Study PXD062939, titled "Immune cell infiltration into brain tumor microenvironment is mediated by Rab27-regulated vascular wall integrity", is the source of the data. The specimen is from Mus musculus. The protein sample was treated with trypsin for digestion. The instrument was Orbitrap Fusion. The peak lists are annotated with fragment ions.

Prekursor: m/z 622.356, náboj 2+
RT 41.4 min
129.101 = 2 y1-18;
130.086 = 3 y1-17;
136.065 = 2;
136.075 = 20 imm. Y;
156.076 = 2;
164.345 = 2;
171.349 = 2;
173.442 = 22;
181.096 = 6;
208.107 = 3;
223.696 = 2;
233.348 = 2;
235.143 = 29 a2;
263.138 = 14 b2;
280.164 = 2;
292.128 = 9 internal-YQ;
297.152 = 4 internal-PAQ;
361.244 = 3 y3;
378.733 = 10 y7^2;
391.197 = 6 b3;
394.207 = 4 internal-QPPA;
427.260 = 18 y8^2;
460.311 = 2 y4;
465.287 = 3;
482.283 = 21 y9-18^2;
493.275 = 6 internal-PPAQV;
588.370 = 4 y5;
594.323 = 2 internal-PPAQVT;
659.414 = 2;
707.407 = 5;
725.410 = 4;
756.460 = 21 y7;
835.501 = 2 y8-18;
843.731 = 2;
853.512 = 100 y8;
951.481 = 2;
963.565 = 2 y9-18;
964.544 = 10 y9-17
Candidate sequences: {"VYQPPAQVTLK": "99%"}
Intensity explained: 83% | Bond coverage: 6 of 10 | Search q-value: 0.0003 | Species: Mus musculus | Precursor neutral mass: 1242.697 Da